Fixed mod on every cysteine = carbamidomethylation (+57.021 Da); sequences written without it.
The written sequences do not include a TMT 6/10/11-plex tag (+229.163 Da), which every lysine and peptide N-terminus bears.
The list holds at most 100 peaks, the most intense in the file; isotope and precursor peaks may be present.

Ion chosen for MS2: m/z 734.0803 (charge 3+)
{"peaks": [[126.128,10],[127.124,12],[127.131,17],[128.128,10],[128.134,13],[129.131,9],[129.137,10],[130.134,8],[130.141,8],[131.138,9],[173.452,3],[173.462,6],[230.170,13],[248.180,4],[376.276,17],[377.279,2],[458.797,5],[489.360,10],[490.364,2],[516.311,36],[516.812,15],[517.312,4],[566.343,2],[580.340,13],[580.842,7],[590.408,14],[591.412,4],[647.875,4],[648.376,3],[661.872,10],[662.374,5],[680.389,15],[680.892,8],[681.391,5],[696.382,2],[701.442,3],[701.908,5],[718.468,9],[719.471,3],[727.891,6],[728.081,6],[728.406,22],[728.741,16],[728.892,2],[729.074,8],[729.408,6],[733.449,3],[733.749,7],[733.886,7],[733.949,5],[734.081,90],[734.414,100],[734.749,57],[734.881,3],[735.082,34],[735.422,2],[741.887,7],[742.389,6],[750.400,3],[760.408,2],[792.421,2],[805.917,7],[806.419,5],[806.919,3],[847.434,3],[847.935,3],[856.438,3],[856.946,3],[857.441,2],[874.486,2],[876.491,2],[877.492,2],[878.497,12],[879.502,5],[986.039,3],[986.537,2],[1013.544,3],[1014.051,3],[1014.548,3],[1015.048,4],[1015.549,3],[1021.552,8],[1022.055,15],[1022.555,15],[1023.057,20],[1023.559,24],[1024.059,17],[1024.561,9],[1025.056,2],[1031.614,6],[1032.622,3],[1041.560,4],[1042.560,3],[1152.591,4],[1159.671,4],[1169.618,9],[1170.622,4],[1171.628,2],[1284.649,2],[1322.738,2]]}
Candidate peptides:
#1 SKLEDQYCQTLK (confidence 99%)
Formula: C88[13C]12H165N20[15N]3O29S; Explained intensity: 75%; Species: Homo sapiens; Order not fixed by the main ion series: S1-E4
Annotation:
reporter	126.128
reporter	127.124
reporter	127.131
reporter	128.128
reporter	128.134
reporter	129.131
reporter	129.137
reporter	130.134
reporter	130.141
reporter	131.138
tag ion	230.170
y1	376.276
y1 M+1	377.279
b4 2+	458.797
y2	489.360
y2 M+1	490.364
b5 2+	516.311
b5 2+ M+1	516.812
b5 2+ M+2	517.312
b6 2+	580.340
b6 2+ M+1	580.842
y3	590.408
y3 M+1	591.412
b7 2+	661.872
b7 2+ M+1	662.374
y4-NH3	701.442
y4	718.468
y4 M+1	719.471
precursor-H2O 3+	728.081
precursor-NH3 3+	728.406
precursor-NH3 3+ M+1	728.741
precursor-NH3 3+ M+2	729.074
precursor-NH3 3+ M+3	729.408
precursor 3+	734.081
precursor 3+ M+1	734.414
precursor 3+ M+2	734.749
precursor 3+ M+3	735.082
b8 2+	741.887
b8 2+ M+1	742.389
b9 2+	805.917
b9 2+ M+1	806.419
b9 2+ M+2	806.919
b10-H2O 2+	847.434
b10-H2O 2+ M+1	847.935
b10 2+	856.438
b10 2+ M+1	856.946
b10 2+ M+2	857.441
y5	878.497
y5 M+1	879.502
b5	1031.614
b5 M+1	1032.622
y6	1041.560
y6 M+1	1042.560
y7-NH3	1152.591
b6	1159.671
y7	1169.618
y7 M+1	1170.622
y7 M+2	1171.628
y8	1284.649
b7	1322.738

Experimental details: Source species: Homo sapiens. Recorded for this sample: material: sperm from semen; clinical group: normal. Enzymatic digestion was performed using trypsin. Recorded with HCD fragmentation (instrument: Orbitrap Fusion).